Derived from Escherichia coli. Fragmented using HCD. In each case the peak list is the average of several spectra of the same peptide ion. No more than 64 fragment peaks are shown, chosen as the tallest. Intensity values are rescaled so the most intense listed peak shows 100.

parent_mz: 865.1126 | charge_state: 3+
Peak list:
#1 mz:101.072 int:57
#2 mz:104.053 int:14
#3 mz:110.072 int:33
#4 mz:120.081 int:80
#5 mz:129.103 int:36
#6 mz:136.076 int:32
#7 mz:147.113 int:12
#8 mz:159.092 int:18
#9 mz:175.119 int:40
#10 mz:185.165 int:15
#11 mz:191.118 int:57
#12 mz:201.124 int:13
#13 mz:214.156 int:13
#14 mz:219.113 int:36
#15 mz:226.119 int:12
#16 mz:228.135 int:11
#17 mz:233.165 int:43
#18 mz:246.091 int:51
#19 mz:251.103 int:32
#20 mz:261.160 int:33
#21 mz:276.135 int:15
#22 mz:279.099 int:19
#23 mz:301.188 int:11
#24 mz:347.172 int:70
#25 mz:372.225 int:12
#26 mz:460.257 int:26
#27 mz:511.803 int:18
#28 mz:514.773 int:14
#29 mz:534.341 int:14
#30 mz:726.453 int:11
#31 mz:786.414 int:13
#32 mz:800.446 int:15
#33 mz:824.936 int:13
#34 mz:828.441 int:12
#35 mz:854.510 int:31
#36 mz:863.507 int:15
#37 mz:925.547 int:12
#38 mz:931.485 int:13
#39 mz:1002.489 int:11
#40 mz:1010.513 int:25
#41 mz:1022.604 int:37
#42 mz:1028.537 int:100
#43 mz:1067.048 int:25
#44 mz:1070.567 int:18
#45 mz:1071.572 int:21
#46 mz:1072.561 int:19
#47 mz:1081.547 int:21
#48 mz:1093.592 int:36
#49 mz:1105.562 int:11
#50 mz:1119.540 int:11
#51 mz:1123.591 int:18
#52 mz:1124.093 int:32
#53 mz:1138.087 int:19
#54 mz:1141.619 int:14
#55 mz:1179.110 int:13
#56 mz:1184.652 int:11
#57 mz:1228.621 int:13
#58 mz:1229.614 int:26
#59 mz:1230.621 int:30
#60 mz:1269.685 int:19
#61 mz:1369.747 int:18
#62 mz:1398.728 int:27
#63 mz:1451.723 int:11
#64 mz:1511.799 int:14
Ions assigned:
1028.537 y8
120.081 imm F
347.172 b3
101.072 imm Q
191.118 a2
233.165 internal-FL-CO
175.119 y1
219.113 b2
110.072 imm H
261.160 internal-FL
1124.093 y18(2+)
1398.728 y11
460.257 b4
1269.685 y10
276.135 internal-FQ
800.446 y6
514.773 y8(2+)
534.341 y4
1141.619 y9
1511.799 y12
104.053 imm M
824.936 y13(2+)
931.485 y7
1179.110 y19-H2O(2+)
1002.489 y16-NH3(2+)
What it could be:
* AFQLIN[Deamidated]EQHLEQLPMHEFLVR, confident, 99%
Molecular formula: C118H181N31O33S | Intensity explained: 51% | Bonds covered: 13 of 20